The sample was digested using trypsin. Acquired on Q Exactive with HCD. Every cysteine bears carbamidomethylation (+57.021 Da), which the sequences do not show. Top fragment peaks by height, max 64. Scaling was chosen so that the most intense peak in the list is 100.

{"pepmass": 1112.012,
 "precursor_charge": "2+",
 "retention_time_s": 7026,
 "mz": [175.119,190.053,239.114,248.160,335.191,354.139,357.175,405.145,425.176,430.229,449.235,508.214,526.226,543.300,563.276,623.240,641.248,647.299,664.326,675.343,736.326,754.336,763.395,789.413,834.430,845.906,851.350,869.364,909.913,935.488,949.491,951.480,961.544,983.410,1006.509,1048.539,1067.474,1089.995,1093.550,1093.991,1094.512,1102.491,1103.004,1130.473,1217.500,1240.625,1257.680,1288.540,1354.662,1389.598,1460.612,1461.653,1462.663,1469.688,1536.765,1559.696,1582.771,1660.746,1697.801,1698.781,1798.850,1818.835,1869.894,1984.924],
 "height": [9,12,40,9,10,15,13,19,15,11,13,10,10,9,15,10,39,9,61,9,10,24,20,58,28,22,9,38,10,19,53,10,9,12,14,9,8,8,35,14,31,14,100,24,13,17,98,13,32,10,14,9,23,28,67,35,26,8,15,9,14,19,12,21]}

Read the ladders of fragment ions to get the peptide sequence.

Since the precursor at m/z 1112.012 has charge 2+, its neutral mass is 2222.009 Da.

Start at 19.018 (water plus a proton) and follow the y series from the C-terminus:
y2 248.160: +229.142 = a gap that may be K + T (this step gives no order)
y3 335.191: +87.031 = S
y4 449.235: +114.044 = N
y5 563.276: +114.041 = N
y6 664.326: +101.050 = T
y7 763.395: +99.069 = V
y8 834.430: +71.035 = A
y9 935.488: +101.058 = T
y10 1006.509: +71.021 = A
y11 1093.550: +87.041 = S
y12 1240.625: +147.075 = F
y13 1354.662: +114.037 = N
y14 1469.688: +115.026 = D
y15 1582.771: +113.083 = L/I
y16 1697.801: +115.030 = D
y17 1798.850: +101.049 = T
y18 1869.894: +71.044 = A
y19 1984.924: +115.030 = D
Last y ion to MH+: 238.09 = a gap that may be H + T (this step gives no order)

b series, read from the N-terminus, starting from a proton (1.007):
b2 239.114: +238.107 = a gap that may be H + T (this step gives no order)
b3 354.139: +115.025 = D
b4 425.176: +71.037 = A
b5 526.226: +101.050 = T
b6 641.248: +115.022 = D
b7 754.336: +113.088 = L/I
b8 869.364: +115.028 = D
b9 983.410: +114.046 = N
b10 1130.473: +147.063 = F
b11 1217.500: +87.027 = S
b12 1288.540: +71.040 = A
b13 1389.598: +101.058 = T
b15 1559.696: +170.098 = a gap that may be A + V, or G + L/I (this step gives no order)
b16 1660.746: +101.050 = T

Together the steps give [238.107]DATDLDNFSATAVTNNS[229.142], with each open stretch written as its mass. Leu and Ile weigh the same, so both are written L.

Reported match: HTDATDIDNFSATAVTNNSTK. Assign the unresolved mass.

238.107: HT, 238.107 by calculation
229.142: TK, 229.143 by calculation
The whole peptide comes to 2222.009 Da, against 2222.009 measured.

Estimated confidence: very strong, 99%
Fragment ions: b2 = 239.114 | y2 = 248.160 | y3 = 335.191 | b3 = 354.139 | b4 = 425.176 | y4 = 449.235 | b5-18 = 508.214 | b5 = 526.226 | y5 = 563.276 | b6-18 = 623.240 | b6 = 641.248 | y6-17 = 647.299 | y6 = 664.326 | b7-18 = 736.326 | b7 = 754.336 | y7 = 763.395 | y8 = 834.430 | b8-18 = 851.350 | b8 = 869.364 | y9 = 935.488 | b9 = 983.410 | y10 = 1006.509 | y11 = 1093.550 | precursor-18^2 = 1103.004 | b10 = 1130.473 | b11 = 1217.500 | y12 = 1240.625 | b12 = 1288.540 | y13 = 1354.662 | b13 = 1389.598 | b14 = 1460.612 | y14 = 1469.688 | b15 = 1559.696 | y15 = 1582.771 | b16 = 1660.746 | y16 = 1697.801 | y17 = 1798.850 | y18 = 1869.894 | y19 = 1984.924